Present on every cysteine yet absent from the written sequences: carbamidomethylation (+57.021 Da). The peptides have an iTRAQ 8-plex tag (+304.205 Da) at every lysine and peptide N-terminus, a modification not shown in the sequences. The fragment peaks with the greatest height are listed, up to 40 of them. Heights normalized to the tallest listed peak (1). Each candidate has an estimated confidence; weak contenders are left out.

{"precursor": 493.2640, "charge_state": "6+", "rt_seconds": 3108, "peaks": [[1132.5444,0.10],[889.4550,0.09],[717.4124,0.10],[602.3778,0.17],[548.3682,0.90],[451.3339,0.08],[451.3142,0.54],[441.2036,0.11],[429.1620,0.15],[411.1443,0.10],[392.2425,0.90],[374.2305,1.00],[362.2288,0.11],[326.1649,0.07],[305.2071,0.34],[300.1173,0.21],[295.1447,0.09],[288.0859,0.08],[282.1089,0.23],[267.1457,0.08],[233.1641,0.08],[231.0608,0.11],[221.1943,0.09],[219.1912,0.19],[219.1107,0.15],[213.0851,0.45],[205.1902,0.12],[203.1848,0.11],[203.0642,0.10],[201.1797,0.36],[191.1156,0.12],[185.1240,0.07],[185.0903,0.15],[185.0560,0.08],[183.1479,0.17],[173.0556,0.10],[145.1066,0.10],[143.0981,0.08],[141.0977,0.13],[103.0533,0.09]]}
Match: SPIDN(+0.98)GADGIAFFIAAPDSEIPK [85%]
Modified residues: deamidation on N5
Theoretical neutral mass: 2953.5534 Da
Bond coverage: 7 of 22
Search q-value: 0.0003
Neutral mass: 2953.540 Da
Order not fixed by the main ion series: P2-I3, N5-G6, A7-G9, I10-I21
Peak labels: {"282.11": "int PDS-H2O", "300.12": "int PDS", "392.24": "b1", "429.16": "int PDSE", "451.31": "y1", "548.37": "y2", "602.38": "b3", "717.41": "b4", "889.46": "b6", "1132.54": "b9"}

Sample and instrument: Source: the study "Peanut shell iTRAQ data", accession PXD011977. The specimen is from Arachis hypogaea. The sample: run type: fraction series; material: shell; extract: high-pH reversed-phase peptide fraction; itraq channels: mixed treatment conditions. Digest: trypsin. Measurements were performed with TripleTOF 5600 as the instrument.